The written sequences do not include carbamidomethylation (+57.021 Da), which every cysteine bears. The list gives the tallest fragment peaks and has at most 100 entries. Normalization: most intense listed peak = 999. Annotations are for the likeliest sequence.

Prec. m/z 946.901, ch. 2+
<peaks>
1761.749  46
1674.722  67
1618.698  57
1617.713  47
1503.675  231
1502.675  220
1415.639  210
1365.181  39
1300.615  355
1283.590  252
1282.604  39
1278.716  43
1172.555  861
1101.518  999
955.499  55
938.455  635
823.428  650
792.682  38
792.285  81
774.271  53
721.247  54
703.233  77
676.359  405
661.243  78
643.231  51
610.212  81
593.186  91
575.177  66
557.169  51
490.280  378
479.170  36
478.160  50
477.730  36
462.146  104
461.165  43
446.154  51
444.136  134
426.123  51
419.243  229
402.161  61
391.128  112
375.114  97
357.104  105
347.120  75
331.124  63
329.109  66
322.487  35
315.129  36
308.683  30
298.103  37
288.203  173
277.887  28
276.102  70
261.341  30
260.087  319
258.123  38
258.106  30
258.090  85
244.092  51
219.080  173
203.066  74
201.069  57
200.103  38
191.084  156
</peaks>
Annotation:
| m/z | ion |
|---|---|
| 288.20 | y(2) |
| 419.24 | y(3) |
| 490.28 | y(4) |
| 676.36 | y(5) |
| 823.43 | y(6) |
| 938.46 | y(7) |
| 1101.52 | y(8) |
| 1172.56 | y(9) |
| 1300.62 | y(10) |
| 1415.64 | y(11) |
| 1502.68 | y(12) |
| 1617.71 | y(13) |
| 1674.72 | y(14) |
| 1761.75 | y(15) |
| 219.08 | b(2) |
| 276.10 | b(3) |
| 391.13 | b(4) |
| 478.16 | b(5) |
| 593.19 | b(6) |
| 721.25 | b(7) |
| 792.29 | b(8) |
| 1282.60 | y(10)-H2O |
| 1283.59 | y(10)-NH3 |
| 201.07 | b(2)-H2O |
| 258.09 | b(3)-H2O |
| 575.18 | b(6)-H2O |
| 703.23 | b(7)-H2O |
| 774.27 | b(8)-H2O |
| 191.08 | a(2) |
| 200.10 | internal QA |
| 203.07 | internal DS |
| 244.09 | internal DQ |
| 258.12 | internal WA |
| 260.09 | internal SGD |
| 315.13 | internal DQA |
| 331.12 | internal SDQ |
| 347.12 | internal SGDS |
| 375.11 | internal GDSD |
| 402.16 | internal SDQA |
| 446.15 | internal DSDQ |
| 1503.68 | y(12) M+1 |
Suggested sequence: MSGDSDQAYDFWAMLR (prob. 99%)
Matched intensity: 86%
Bond coverage: 14 of 15
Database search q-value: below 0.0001
From protein: DUF676 domain-containing protein (CTHT_0042740, G0SAL8)
Measured neutral mass: 1891.787 Da

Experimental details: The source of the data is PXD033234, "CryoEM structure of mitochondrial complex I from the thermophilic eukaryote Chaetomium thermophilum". Sample species: Thermochaetoides thermophila. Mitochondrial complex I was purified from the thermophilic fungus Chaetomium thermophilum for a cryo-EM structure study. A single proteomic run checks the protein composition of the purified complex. Sample details: material: purified mitochondrial complex I. The protease here was trypsin. The spectra come from Orbitrap Fusion Lumos, and fragmentation was by HCD.